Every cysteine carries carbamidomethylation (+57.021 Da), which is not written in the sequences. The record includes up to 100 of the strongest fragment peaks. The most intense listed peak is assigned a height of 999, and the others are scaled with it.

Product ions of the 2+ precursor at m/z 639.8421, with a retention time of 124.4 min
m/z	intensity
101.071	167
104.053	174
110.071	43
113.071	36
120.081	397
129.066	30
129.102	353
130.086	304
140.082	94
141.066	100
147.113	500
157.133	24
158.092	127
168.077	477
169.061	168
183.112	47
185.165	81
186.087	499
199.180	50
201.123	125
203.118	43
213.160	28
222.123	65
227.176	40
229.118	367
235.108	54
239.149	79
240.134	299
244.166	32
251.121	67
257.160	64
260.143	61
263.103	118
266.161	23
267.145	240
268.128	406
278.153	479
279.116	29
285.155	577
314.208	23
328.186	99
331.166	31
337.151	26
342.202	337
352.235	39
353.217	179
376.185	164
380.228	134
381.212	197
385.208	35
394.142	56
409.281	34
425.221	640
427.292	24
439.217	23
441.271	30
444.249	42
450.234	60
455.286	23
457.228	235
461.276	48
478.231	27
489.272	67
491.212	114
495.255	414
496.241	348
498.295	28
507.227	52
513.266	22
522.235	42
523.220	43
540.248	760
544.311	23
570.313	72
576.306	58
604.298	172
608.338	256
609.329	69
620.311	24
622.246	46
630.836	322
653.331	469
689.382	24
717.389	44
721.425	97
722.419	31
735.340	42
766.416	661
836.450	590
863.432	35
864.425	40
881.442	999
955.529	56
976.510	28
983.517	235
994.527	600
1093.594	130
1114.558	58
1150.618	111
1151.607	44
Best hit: QGVLDLIDFMK, probability 99%
Modifications: none
Elemental formula: C58H95N13O17S
Theoretical neutral mass: 1277.6690 Da
Error: +0.5 ppm
Backbone bonds with an ion: 10 of 10
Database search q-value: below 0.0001
Protein: Phosphoserine aminotransferase (serC, Q8DSV3)
Species: Streptococcus mutans
Precursor neutral mass: 1277.670 Da
Order taken from the database: none
Interpreted peaks: a1 (101.07) | immonium M (104.05) | immonium F (120.08) | y1-H2O (129.10) | y1-NH3 (130.09) | y1 (147.11) | a2 (158.09) | b2-H2O (168.08) | b2-NH3 (169.06) | internal VL-CO (185.17) | b2 (186.09) | internal LI-CO (199.18) | internal LD-CO (201.12) | internal VL (213.16) | internal LI (227.18) | internal LD (229.12) | internal DF-CO (235.11) | internal FM-CO (251.12) | a3 (257.16) | y2-H2O (260.14) | internal DF (263.10) | b3-H2O (267.15) | b3-NH3 (268.13) | y2 (278.15) | internal FM (279.12) | b3 (285.16) | internal VLD (328.19) | internal LDL (342.20) | internal IDF (376.19) | b4-H2O (380.23) | b4-NH3 (381.21) | internal GVLD (385.21) | internal DFM (394.14) | y3 (425.22) | internal VLDL (441.27) | internal LDLI (455.29) | internal DLID (457.23) | internal LIDF (489.27) | b5-H2O (495.26) | b5-NH3 (496.24) | internal IDFM (507.23) | b5 (513.27) | y4-H2O (522.24) | y4-NH3 (523.22) | y4 (540.25) | b6-H2O (608.34) | b6-NH3 (609.33) | prec-H2O^2 (630.84) | y5 (653.33) | b7-H2O (721.43) | y6 (766.42) | b8-H2O (836.45) | y7-H2O (863.43) | y7 (881.44) | y8-H2O (976.51) | b9-H2O (983.52) | y8 (994.53) | y9 (1093.59) | b10-H2O (1114.56) | y10 (1150.62)

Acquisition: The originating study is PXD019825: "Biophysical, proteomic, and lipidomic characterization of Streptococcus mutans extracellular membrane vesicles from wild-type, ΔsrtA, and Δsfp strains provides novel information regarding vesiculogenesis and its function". Species of origin: Streptococcus mutans serotype C. Sample conditions: material: cytoplasmic membrane; medium: Terleckyj defined medium; genotype: sfp deletion. The digestion used trypsin. Instrument used: Q Exactive HF.